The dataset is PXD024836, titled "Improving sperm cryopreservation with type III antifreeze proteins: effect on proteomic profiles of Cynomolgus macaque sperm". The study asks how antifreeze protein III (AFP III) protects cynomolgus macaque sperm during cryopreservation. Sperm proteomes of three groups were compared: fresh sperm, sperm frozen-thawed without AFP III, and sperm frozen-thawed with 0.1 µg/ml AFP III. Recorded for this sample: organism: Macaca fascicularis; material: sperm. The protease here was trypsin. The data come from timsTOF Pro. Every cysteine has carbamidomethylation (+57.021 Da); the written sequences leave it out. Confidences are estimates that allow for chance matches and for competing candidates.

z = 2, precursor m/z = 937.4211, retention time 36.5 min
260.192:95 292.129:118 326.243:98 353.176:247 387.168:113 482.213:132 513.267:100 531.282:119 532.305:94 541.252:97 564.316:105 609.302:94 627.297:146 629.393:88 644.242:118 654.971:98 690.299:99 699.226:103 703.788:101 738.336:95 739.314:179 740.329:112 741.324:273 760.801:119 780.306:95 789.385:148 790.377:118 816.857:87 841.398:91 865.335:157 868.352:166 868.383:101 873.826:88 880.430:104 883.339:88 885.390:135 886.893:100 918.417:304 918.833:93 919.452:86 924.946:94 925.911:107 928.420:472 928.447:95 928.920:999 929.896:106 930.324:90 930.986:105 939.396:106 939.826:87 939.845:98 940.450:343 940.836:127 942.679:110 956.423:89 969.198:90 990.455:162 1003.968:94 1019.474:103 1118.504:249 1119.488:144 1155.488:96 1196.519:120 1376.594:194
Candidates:
  QLQEQEEAEEEGWLR: 90%
Mods: none
Chemical formula: C79H120N22O31
Calculated monoisotopic mass: 1872.8490 Da
Precursor error: -11.4 ppm
Explained intensity: 41%
Bond coverage: 6 of 14
Residues the ladder does not order: Q1-L2, Q3-Q5, E10-R15
Peak labels: [(928.920, "precursor-NH3++"), (928.420, "precursor-H2O++"), (918.417, "y7"), (1118.504, "y9"), (353.176, "b3-NH3"), (739.314, "b6-NH3"), (868.352, "b7-NH3"), (789.385, "y6"), (627.297, "b5"), (885.390, "b7"), (482.213, "b4-NH3"), (1196.519, "b10-H2O"), (939.396, "b8-NH3"), (738.336, "b6-H2O"), (609.302, "b5-H2O"), (956.423, "b8"), (816.857, "y13++")]